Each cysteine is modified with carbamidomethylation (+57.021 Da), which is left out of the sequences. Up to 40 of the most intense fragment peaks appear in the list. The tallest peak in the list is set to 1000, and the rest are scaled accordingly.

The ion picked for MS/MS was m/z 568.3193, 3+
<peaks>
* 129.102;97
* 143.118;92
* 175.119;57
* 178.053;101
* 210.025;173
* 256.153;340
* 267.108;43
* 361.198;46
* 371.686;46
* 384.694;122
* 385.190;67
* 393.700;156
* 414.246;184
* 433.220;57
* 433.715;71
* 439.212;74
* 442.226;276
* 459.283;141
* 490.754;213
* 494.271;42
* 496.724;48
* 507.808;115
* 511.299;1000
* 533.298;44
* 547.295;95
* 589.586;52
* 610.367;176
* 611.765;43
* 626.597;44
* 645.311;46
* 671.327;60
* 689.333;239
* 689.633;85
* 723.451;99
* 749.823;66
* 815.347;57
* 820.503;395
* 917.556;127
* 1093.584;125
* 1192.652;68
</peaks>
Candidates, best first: {"[+43.0058]-MRKETPPPLVPPAAR": 0.65, "MRK[+43.0058]ETPPPLVPPAAR": 0.20, "none of these": 0.15}
Too few site-determining ions to place the modification firmly.
Protein's organism: Homo sapiens | Neutral mass: 1701.936 Da
Assigned peaks for the first candidate:
y1 175.12
y5++ 256.15
b6-H2O++ 384.69
b6-NH3++ 385.19
b6++ 393.70
y4 414.25
b7-H2O++ 433.22
b7-NH3++ 433.72
b7++ 442.23
y9++ 459.28
b8++ 490.75
y5-NH3 494.27
y10++ 507.81
y5 511.30
b9++ 547.30
y6 610.37
b5-H2O 671.33
y7 723.45
y8 820.50
y9 917.56
b9 1093.58
b10 1192.65

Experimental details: Sample origin: Homo sapiens. Sample details: strain: HEK293T; material: cells; genotype: FLAG-KAP1 overexpression. Protein digestion was performed with trypsin. Which instrument and fragmentation? Q Exactive and HCD.